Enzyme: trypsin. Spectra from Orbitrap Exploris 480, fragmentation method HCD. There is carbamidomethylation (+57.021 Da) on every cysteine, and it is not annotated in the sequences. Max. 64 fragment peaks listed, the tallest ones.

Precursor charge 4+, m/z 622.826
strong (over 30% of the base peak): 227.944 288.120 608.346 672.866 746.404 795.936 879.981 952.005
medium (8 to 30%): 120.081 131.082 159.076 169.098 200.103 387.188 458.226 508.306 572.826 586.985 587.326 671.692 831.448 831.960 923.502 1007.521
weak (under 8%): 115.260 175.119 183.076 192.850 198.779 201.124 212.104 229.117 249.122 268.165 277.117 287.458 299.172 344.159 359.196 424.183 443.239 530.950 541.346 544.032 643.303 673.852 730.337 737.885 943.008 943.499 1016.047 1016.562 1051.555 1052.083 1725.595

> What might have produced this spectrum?
SAEVAQGSPAVFEAETERAGVKVR [0.99]

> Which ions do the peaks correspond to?
| m/z | ion |
|---|---|
| 120.08 | immonium F |
| 131.08 | a(2) |
| 159.08 | b(2) |
| 169.10 | int. PA |
| 175.12 | y(1) |
| 200.10 | int. AQ |
| 201.12 | int. EV-CO |
| 229.12 | int. EV |
| 249.12 | int. FE-CO |
| 268.17 | int. PAV |
| 277.12 | int. FE |
| 288.12 | b(3) |
| 299.17 | int. VAQ |
| 344.16 | int. AQGS |
| 359.20 | a(4) |
| 387.19 | b(4) |
| 458.23 | b(5) |
| 508.31 | y(9)++ |
| 541.35 | y(5)-NH3 |
| 572.83 | y(10)++ |
| 586.99 | y(16)+++ |
| 608.35 | y(11)++ |
| 643.30 | b(7) |
| 672.87 | y(12)++ |
| 730.34 | b(8) |
| 737.89 | y(13)-NH3++ |
| 746.40 | y(13)++ |
| 795.94 | y(14)++ |
| 831.45 | y(15)++ |
| 879.98 | y(16)++ |
| 923.50 | y(17)++ |
| 943.01 | y(18)-H2O++ |
| 943.50 | y(18)-NH3++ |
| 952.01 | y(18)++ |
| 1007.52 | y(19)-NH3++ |
| 1016.05 | y(19)++ |
| 1051.56 | y(20)++ |

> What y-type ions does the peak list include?
y1, y9, y10, y11, y12, y13, y14, y15, y16, y17, y18, y19 and y20.

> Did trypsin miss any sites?
2 in total, after R18 and K22.

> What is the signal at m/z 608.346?
m/z 608.346 is assigned as y(11)++, that is, the last 11 residues (AETERAGVKVR), charge 2+.